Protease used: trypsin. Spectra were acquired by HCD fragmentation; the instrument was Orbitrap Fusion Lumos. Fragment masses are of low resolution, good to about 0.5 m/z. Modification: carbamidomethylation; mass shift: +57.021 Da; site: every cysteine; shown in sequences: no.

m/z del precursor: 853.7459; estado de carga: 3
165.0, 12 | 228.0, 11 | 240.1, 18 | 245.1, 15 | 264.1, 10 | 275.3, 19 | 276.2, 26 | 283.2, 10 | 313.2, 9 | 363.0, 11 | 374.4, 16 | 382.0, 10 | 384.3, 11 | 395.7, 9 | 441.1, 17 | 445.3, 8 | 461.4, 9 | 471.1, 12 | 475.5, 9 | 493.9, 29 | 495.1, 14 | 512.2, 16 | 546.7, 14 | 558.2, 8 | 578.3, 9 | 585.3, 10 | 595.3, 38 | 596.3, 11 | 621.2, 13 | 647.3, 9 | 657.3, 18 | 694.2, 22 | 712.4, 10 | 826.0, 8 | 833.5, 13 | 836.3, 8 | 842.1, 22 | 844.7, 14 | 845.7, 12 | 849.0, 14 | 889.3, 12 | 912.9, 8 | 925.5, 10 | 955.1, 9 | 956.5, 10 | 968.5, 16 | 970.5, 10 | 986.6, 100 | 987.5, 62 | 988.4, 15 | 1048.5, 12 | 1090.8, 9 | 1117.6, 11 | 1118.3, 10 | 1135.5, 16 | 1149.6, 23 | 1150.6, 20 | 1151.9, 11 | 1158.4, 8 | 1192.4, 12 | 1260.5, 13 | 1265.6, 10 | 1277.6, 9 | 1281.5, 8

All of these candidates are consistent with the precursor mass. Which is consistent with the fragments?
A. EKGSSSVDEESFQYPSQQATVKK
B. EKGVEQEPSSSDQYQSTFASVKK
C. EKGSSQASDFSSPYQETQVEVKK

Select A (EKGSSSVDEESFQYPSQQATVKK).

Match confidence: high
Annotated peaks:
245.1 → b5^2
275.3 → y2
374.4 → y3
384.3 → b4-H2O
445.3 → y8^2
475.5 → y4
493.9 → y9^2
986.6 → y9
987.5 → y9 M+1
1048.5 → b10
1135.5 → b11
1149.6 → y10
1150.6 → y10 M+1
1277.6 → y11